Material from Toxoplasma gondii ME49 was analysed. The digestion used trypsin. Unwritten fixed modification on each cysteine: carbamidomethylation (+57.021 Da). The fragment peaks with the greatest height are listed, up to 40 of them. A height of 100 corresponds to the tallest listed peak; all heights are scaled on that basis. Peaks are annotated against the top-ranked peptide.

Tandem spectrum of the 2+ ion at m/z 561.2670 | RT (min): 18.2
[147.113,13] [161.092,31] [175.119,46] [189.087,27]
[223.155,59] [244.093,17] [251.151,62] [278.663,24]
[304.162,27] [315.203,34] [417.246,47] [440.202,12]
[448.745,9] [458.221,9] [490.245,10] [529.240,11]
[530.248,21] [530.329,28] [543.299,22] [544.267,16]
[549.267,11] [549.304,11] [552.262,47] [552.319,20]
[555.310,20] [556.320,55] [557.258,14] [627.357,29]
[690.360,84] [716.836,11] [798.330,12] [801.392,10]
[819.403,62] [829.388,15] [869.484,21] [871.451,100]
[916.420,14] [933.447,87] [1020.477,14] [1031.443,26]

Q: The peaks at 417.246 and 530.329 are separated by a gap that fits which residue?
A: The gap comes to 113.083. The residue that fits is leucine or isoleucine (L/I), residue mass 113.084.

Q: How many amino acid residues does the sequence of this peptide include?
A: It has 9 residues.

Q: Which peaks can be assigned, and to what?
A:
* 161.092 = a2
* 175.119 = y1
* 189.087 = b2
* 244.093 = internal NE
* 304.162 = y2
* 417.246 = y3
* 458.221 = y7-H2O²⁺
* 530.329 = y4
* 552.262 = precursor-H2O²⁺
* 690.360 = y5
* 801.392 = y6-H2O
* 819.403 = y6
* 916.420 = y7-NH3
* 933.447 = y7
* 1020.477 = y8

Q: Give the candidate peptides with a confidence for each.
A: TSNECIIER
Match confidence: 0.99

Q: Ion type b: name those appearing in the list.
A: b2.

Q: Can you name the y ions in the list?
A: y1, y2, y3, y4, y5, y6, y7 and y8.

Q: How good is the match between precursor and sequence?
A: Calculated m/z 561.2664 implies an error of +1.0 ppm.

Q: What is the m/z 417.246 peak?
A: Identity of m/z 417.246: y3 - the last 3 residues (IER), charge 1+.